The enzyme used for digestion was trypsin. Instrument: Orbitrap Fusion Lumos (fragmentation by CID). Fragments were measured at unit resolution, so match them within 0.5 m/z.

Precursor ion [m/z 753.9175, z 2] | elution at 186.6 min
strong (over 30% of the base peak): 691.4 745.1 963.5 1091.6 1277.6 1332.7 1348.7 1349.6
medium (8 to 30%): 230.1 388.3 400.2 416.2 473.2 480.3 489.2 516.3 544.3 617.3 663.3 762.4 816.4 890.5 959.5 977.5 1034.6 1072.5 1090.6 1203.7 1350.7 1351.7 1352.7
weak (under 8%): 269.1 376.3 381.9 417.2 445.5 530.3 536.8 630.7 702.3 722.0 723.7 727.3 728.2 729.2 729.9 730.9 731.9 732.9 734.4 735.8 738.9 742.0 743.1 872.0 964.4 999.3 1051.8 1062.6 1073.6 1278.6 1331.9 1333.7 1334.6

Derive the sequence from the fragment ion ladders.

The precursor at m/z 753.9175 with charge 2+ has a neutral mass of 1505.820 Da.

y ions read from the C-terminal end; the starting point is water plus a proton (19.018):
y(n) 417.2: +398.2 = residues left unassigned
y(n) 530.3: +113.1 = L/I
y(n) 617.3: +87.0 = S
y(n) 816.4: +199.1 = a mass that would fit A + Q
y(n) 963.5: +147.1 = F
y(n) 1034.6: +71.1 = A
y(n) 1091.6: +57.0 = G
Between the last y ion and the whole peptide (MH+): 415.2 = W with the terminal +229.16

Reading the b ions from the N-terminus, with a proton (1.007) as the start:
b1 416.2: +415.2 = W with the terminal +229.16
b2 473.2: +57.0 = G
b3 544.3: +71.1 = A
b4 691.4: +147.1 = F
b5 762.4: +71.0 = A
b6 890.5: +128.1 = Q
b7 977.5: +87.0 = S
b8 1090.6: +113.1 = L/I
b9 1203.7: +113.1 = L/I
b10 1332.7: +129.0 = E
MH+ - H2O - last b ion: 156.1 = R

The peptide assignment is [TMT6plex]-WGAFAQSILER, for which the calculated mass is 1505.819 Da. Caveat: nothing in these steps tells L from I.

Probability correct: 0.99
Assignments: 417.2 y3; 530.3 y4; 617.3 y5; 816.4 y7; 963.5 y8; 1034.6 y9; 1091.6 y10; 416.2 b1; 473.2 b2; 544.3 b3; 691.4 b4; 762.4 b5; 890.5 b6; 977.5 b7; 1090.6 b8; 1203.7 b9; 1332.7 b10; 400.2 y3-NH3; 727.3 y6-H2O; 959.5 b7-H2O; 1072.5 b8-H2O; 388.3 a1; 516.3 a3; 663.3 a4; 734.4 a5; 1062.6 a8; 745.1 prec-H2O++; 964.4 y8 isotope; 1333.7 b10 isotope